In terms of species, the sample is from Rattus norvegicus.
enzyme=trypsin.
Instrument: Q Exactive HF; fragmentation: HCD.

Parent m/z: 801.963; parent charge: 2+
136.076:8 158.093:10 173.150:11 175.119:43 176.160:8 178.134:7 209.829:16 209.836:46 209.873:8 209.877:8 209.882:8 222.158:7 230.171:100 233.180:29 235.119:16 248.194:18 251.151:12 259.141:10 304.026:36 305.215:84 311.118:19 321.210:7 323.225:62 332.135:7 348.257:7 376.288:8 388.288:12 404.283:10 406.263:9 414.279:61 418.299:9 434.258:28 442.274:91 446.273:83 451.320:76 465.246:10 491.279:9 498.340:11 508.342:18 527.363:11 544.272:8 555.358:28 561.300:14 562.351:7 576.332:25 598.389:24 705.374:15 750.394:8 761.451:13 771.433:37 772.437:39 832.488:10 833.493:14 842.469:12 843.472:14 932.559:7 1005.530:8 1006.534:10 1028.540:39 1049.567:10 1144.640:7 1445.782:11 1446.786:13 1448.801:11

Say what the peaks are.
451.320 y1 +K(+304.21)
598.389 y2 +F
761.451 y3 +Y
832.488 y4 +A
442.274 b1 +(+304.21)-H
555.358 b2 +L
771.433 b4 +TD
842.469 b5 +A
1005.530 b6 +Y
414.279 a1
527.363 a2
136.076 imm. Y
305.215 intact tag
1006.534 b6 iso1

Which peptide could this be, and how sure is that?
(+304.21)-HLTDAYFK(+304.21)
How sure: 0.99

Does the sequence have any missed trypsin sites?
No missed sites.

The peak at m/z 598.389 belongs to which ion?
Peak at m/z 598.389, assigned y2: the last 2 residues (FK), charge 1+.

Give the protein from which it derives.
Large ribosomal subunit protein eL6 (Rpl6, P21533), residues 221 to 228; the same sequence is also encoded elsewhere (other genes: 2).

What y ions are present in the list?
y1, y2, y3 and y4.